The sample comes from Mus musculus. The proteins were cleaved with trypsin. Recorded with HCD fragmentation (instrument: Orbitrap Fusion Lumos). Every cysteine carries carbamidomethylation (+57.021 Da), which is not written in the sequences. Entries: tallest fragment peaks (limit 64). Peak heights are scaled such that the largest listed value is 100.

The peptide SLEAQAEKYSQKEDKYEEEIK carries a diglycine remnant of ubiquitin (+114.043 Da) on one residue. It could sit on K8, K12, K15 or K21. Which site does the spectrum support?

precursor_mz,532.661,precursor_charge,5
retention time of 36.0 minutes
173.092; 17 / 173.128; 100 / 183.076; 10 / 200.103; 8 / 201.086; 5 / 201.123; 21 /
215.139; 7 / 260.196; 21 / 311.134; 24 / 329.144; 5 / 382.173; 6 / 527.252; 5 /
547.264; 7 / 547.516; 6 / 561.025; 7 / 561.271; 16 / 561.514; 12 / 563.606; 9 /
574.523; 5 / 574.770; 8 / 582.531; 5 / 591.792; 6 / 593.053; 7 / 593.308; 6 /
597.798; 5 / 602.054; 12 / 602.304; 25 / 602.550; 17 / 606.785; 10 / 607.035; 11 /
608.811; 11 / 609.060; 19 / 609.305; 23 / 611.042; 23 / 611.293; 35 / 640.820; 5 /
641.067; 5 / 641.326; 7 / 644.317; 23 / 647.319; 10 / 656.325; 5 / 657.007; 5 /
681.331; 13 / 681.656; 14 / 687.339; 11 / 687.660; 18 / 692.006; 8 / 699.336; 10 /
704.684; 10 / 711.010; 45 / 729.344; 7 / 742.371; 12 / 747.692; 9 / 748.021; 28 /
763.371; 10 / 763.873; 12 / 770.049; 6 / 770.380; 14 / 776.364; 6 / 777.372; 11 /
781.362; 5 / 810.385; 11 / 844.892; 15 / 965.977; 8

Supporting ion data: b10²⁺ at 611.293, y12²⁺ at 763.371 and y13²⁺ at 844.892. Fit: K8, not K12. It is K8, and not K15, that fits b10²⁺ at 611.293, y12²⁺ at 763.371 and y13²⁺ at 844.892. The site that agrees with y2 at 260.196, b10²⁺ at 611.293 and y13²⁺ at 844.892 is K8 and not K21. The modified residue is K8: SLEAQAEK[GG]YSQKEDKYEEEIK.

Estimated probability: 98%
What each peak is: 260.196 y2, 647.319 y5, 810.385 y6, 527.252 y8²⁺, 763.371 y12²⁺, 844.892 y13²⁺, 563.606 y13³⁺, 965.977 y14²⁺, 644.317 y14³⁺, 687.339 y15³⁺, 711.010 y16³⁺, 777.372 y18³⁺, 201.123 b2, 729.344 b7, 611.293 b10²⁺, 173.128 a2, 311.134 internal EAQ-H2O, 329.144 internal EAQ, 763.873 y12²⁺ iso1